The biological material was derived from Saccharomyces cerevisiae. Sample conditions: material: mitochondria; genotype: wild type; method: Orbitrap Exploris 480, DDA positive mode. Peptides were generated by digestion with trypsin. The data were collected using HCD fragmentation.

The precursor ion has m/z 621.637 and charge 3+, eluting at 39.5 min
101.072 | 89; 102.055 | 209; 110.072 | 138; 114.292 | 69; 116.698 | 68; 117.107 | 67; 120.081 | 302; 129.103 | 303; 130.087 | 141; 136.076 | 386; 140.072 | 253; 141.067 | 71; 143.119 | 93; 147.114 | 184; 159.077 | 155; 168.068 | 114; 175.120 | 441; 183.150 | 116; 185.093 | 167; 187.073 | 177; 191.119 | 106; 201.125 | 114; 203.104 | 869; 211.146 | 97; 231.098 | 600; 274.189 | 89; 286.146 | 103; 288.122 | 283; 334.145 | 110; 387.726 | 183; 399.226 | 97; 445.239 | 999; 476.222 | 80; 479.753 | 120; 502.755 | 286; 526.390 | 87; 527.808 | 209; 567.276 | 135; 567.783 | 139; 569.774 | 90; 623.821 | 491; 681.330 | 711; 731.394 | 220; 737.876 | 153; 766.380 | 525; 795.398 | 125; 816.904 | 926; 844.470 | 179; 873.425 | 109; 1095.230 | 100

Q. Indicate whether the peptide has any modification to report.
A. Yes; deamidation on N9.

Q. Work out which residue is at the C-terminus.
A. R, arginine.

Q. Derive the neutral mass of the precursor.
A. 1861.889 Da = 3 × (m/z − 1.00728).

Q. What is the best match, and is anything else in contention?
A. TETGIDLEN(+0.98)DRMAIQR [secure]

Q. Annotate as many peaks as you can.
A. imm Q at 101.072, imm E at 102.055, internal TG-H2O at 141.067, internal TG at 159.077, y1 at 175.120, a2 at 203.104, b2 at 231.098, y2-NH3 at 286.146, internal ETG at 288.122, y6 2+ at 387.726, internal GIDL at 399.226, y7 2+ at 445.239, y8 2+ at 502.755, y9 2+ at 567.276, y9 2+ iso1 at 567.783, y10 2+ at 623.821, y11 2+ at 681.330, y12 2+ at 737.876, y13 2+ at 766.380, y14 2+ at 816.904

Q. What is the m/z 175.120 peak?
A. It is y1 at m/z 175.120: the last residue (R), charge 1+.

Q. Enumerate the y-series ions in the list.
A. y1, y6, y7, y8, y9, y10, y11, y12, y13 and y14.